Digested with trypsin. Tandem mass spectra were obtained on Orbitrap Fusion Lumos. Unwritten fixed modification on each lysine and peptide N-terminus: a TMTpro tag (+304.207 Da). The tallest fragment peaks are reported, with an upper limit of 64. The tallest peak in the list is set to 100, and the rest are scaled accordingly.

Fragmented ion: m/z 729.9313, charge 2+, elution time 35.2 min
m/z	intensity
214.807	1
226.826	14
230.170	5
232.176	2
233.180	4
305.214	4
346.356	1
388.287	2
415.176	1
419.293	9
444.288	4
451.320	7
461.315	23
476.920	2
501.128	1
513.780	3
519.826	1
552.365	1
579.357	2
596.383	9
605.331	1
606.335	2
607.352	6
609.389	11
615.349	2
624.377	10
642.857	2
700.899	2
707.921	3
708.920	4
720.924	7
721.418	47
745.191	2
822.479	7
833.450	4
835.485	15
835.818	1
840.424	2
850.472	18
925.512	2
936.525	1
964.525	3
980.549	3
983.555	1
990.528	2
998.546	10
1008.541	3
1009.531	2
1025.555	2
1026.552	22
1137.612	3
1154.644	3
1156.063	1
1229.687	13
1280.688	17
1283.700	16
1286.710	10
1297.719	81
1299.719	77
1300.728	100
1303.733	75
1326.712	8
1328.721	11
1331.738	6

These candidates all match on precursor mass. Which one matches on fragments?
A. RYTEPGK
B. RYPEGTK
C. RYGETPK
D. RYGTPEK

B

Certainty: firm
Marked peaks: [(451.320, "y1"), (552.365, "y2"), (609.389, "y3"), (835.485, "y5"), (998.546, "y6"), (461.315, "b1"), (624.377, "b2"), (850.472, "b4"), (1008.541, "b6"), (607.352, "b2-NH3"), (833.450, "b4-NH3"), (990.528, "b6-H2O"), (596.383, "a2"), (822.479, "a4"), (980.549, "a6"), (720.924, "precursor-H2O++"), (305.214, "whole tag")]